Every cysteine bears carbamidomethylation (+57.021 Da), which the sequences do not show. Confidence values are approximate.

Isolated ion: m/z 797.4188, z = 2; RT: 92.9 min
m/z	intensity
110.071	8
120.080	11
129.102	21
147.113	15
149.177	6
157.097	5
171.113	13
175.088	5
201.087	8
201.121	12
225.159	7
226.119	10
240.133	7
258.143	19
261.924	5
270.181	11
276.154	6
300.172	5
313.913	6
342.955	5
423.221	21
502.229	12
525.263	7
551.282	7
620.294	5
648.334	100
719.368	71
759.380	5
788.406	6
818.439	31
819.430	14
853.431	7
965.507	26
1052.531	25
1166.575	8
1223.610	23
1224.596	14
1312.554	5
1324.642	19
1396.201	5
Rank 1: LGVTGNSFVAPQFEK - 99%
Formula: C73H112N18O22
Theoretical neutral mass: 1592.8199 Da
Backbone bonds with an ion: 13 of 14
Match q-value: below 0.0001
Protein's organism: Bacillus atrophaeus
Observed mass: 1592.823 Da
Order not fixed by the main ion series: L1-G2
Marked peaks:
147.113 → y1
276.154 → y2
423.221 → y3
551.282 → y4
648.334 → y5
719.368 → y6
818.439 → y7
965.507 → y8
1052.531 → y9
1166.575 → y10
1223.610 → y11
1324.642 → y12
171.113 → b2
270.181 → b3
129.102 → y1-H2O
258.143 → y2-H2O
525.263 → b6-NH3
788.406 → p-H2O(2+)
157.097 → internal GV
201.121 → internal VT
226.119 → internal PQ
502.229 → internal PQFE
120.080 → immonium F

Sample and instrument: Sample source (organism): Bacillus atrophaeus ATCC 9372. Experimental condition: strain: ATCC 9372; material: spores; extract: SDS-PAGE single band, trypsin digest. Peptides were generated by digestion with trypsin. The instrument in this experiment was Q Exactive HF.